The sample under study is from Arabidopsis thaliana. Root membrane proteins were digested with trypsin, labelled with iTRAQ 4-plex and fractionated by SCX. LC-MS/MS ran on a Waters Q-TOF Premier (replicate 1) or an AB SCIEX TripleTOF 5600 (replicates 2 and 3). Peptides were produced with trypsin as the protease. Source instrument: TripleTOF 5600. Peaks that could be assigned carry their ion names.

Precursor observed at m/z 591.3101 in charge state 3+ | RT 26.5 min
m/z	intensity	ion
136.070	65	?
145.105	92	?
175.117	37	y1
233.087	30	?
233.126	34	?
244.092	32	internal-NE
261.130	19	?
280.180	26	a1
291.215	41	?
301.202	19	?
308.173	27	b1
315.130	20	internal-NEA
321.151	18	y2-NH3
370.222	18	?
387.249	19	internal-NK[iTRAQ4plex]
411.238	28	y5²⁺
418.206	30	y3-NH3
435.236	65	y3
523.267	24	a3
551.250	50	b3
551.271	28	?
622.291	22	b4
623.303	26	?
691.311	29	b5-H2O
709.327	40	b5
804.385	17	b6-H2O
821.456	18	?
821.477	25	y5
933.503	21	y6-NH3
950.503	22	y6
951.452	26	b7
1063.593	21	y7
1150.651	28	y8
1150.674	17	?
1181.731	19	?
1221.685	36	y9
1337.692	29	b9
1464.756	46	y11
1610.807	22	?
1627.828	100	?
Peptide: [iTRAQ4plex]-YNEASLENK[iTRAQ4plex]PYR [99%]
Mods: an iTRAQ 4-plex tag on the N-terminus and an iTRAQ 4-plex tag on K9
Chemical formula: C73[13C]6H122N20[15N]2O24
Theoretical neutral mass: 1770.9144 Da
Bond coverage: 8 of 11
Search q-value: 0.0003
Residues whose order the peaks leave open: N2-E3, N8-K9, P10-Y11